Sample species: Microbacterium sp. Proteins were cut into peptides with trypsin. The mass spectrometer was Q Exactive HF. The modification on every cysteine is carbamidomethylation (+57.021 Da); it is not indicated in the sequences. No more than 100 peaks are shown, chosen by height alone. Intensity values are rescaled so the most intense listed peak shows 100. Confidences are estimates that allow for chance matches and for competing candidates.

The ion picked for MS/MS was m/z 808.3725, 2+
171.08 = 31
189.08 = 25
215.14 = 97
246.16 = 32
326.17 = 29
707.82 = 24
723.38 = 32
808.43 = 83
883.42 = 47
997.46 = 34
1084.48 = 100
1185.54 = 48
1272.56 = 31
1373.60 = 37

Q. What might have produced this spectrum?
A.
  ELTSTSNCTTFQAR	99%

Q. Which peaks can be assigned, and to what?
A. 1084.48 (y9) | 215.14 (a2) | 1185.54 (y10) | 883.42 (y7) | 1373.60 (y12) | 997.46 (y8) | 723.38 (y6) | 246.16 (y2) | 1272.56 (y11) | 326.17 (b3-H2O)

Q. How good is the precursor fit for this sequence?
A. The calculated value is m/z 808.3727, and the resulting error is -0.2 ppm.

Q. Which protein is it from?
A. Serine--tRNA ligase (serS, A0AAD3X2E1, Microbacterium maritypicum), residues 346 to 359.

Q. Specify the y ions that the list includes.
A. y2, y6, y7, y8, y9, y10, y11 and y12.

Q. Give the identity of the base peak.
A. Peak at m/z 1084.48, assigned y9: the last 9 residues (SNCTTFQAR), charge 1+.